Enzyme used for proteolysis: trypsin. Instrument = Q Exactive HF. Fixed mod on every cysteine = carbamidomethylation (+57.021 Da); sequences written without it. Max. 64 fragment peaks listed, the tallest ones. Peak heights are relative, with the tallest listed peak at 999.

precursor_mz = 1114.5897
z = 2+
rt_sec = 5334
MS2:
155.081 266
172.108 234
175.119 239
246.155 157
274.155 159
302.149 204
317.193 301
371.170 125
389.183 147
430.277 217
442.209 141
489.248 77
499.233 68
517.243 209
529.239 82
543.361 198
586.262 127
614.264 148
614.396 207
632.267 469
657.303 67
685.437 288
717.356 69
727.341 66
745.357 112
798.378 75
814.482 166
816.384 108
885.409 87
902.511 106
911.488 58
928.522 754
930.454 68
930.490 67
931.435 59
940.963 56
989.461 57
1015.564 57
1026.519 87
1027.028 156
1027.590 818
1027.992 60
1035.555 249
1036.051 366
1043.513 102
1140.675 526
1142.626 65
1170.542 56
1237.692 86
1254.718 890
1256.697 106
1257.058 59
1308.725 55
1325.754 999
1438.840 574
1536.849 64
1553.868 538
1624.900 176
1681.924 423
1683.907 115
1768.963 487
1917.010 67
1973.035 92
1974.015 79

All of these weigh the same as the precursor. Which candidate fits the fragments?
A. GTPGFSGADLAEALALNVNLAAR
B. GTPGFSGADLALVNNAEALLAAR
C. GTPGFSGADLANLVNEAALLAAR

C
The number of matched b and y ions is 13 for A, 17 for B and 20 for C.

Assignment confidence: very high
Peak assignments: 155.081: internal PG, 175.119: y1, 246.155: y2, 302.149: internal PGF, 317.193: y3, 389.183: internal PGFS, 430.277: y4, 442.209: b5-H2O, 517.243: internal PGFSGA, 529.239: b6-H2O, 543.361: y5, 586.262: b7-H2O, 614.396: y6, 657.303: b8-H2O, 685.437: y7, 814.482: y8, 885.409: b10-H2O, 911.488: y9-NH3, 928.522: y9, 1027.590: y10, 1035.555: y21++, 1036.051: y21++ M+1, 1140.675: y11, 1237.692: y12-NH3, 1254.718: y12, 1308.725: y13-NH3, 1325.754: y13, 1438.840: y14, 1536.849: y15-NH3, 1553.868: y15, 1624.900: y16, 1681.924: y17, 1768.963: y18, 1973.035: y20